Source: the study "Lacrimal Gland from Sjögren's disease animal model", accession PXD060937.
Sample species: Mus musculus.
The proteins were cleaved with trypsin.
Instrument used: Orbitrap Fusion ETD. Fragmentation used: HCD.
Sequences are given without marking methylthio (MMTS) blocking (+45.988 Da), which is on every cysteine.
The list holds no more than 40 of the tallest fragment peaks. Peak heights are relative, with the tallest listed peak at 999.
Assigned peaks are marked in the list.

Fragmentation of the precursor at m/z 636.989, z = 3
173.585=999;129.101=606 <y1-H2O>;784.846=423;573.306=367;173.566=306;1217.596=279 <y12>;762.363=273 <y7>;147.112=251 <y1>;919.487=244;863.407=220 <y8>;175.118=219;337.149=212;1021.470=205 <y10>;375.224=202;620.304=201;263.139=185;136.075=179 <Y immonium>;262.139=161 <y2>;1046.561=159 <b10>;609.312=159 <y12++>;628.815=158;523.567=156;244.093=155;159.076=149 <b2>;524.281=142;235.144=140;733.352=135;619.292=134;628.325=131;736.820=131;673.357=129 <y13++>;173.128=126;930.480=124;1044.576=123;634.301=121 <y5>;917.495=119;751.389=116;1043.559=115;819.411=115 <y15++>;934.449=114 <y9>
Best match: TGIEYKPVSATGAEDKDK (confident)
Explained intensity: 37%
Bond coverage: 11 of 17
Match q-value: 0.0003
From protein: Bifunctional glutamate/proline--tRNA ligase (Eprs1, Q8CGC7)
Protein's organism: Mus musculus
Observed mass: 1907.945 Da
Residues the ladder does not order: T1-G2, E4-Y5, P7-V8, G12-A13, E14-K16